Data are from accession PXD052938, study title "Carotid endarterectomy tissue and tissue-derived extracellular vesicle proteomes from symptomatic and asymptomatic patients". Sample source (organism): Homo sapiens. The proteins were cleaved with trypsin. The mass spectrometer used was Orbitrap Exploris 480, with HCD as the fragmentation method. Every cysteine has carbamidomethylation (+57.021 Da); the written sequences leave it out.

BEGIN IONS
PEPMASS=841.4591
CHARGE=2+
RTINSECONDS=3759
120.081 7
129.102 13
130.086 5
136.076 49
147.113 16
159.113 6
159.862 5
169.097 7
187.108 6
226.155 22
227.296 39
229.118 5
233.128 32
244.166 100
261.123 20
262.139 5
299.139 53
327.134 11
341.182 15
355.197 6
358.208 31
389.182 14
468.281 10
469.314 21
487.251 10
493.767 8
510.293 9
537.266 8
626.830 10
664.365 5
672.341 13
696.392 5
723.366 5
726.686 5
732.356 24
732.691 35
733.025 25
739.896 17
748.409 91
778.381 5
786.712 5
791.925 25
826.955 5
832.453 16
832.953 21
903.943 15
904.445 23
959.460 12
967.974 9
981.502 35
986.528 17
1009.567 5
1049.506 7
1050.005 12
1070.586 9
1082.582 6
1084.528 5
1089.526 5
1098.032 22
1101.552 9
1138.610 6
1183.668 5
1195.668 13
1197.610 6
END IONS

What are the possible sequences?
- VSPALLDRETLENPK, very high, 99%

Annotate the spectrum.
147.113 (y1), 244.166 (y2), 358.208 (y3), 487.251 (y4), 986.528 (y8), 493.767 (y8(2+)), 1101.552 (y9), 664.365 (y11(2+)), 748.409 (y13(2+)), 791.925 (y14(2+)), 187.108 (b2), 355.197 (b4), 468.281 (b5), 696.392 (b7), 1082.582 (b10), 1195.668 (b11), 129.102 (y1-H2O), 130.086 (y1-NH3), 226.155 (y2-H2O), 341.182 (y3-NH3), 1084.528 (y9-NH3), 1197.610 (y10-NH3), 739.896 (y13-NH3(2+)), 169.097 (b2-H2O), 159.113 (a2), 832.453 (precursor-H2O(2+)), 832.953 (precursor-NH3(2+)), 229.118 (int. LD), 510.293 (int. PALLD)

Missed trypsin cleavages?
Yes, 1; the enzyme did not cut after R8.

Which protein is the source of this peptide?
Cadherin-13 (CDH13, P55290), residues 312 to 326.

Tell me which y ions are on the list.
y1, y2, y3, y4, y8, y9, y11, y13 and y14.